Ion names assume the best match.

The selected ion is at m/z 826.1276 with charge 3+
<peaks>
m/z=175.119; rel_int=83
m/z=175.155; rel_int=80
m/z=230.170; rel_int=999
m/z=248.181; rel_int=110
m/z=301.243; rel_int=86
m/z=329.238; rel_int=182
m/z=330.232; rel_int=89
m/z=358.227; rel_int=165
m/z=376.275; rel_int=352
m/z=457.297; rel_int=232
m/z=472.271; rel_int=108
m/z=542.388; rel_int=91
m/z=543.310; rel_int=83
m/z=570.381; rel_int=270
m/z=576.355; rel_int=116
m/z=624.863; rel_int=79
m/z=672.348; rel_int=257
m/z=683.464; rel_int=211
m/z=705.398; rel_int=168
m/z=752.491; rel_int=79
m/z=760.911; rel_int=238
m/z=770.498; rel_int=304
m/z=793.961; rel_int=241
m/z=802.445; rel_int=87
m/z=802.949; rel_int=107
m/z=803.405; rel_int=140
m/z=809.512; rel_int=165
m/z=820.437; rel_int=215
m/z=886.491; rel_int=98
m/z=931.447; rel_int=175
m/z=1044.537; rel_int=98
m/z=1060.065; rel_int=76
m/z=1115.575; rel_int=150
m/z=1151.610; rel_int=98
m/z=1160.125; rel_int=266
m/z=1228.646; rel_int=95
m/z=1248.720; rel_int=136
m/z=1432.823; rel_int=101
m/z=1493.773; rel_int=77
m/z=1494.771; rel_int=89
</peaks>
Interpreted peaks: tag ion (230.170), y1 (376.275), b4 (672.348), y5 (820.437), b6 (931.447), y4 (705.398), b1 (358.227), b8 (1115.575), b5 (803.405), y7 (1248.720), y3 (576.355), b2 (472.271), y9 (1432.823), b7 (1044.537), b12^2+ (886.491), b9 (1228.646), internal IAK(tmt) (542.388), a1 (330.232), b3 (543.310), y7^2+ (624.863), y15^2+ (1060.065)
Proposed peptide: (tmt)-QNAEMQLAIAK(tmt)DEAEK(tmt)
Match confidence: high, 99%
Mods: a TMT 6/10/11-plex tag on the N-terminus, a TMT 6/10/11-plex tag on K11 and a TMT 6/10/11-plex tag on K16
Precursor error: -0.1 ppm
Share of listed intensity explained: 56%
Bond coverage: 13 of 15
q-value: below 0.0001

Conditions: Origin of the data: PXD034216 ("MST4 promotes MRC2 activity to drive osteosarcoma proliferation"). Material from Homo sapiens was analysed. Recorded for this sample: strain: SaOS-2; material: osteosarcoma cells; tmt mix: MST4 overexpression and empty vector control, three replicates each. The sample was digested using trypsin. Acquisition details: instrument Orbitrap Fusion, fragmentation HCD.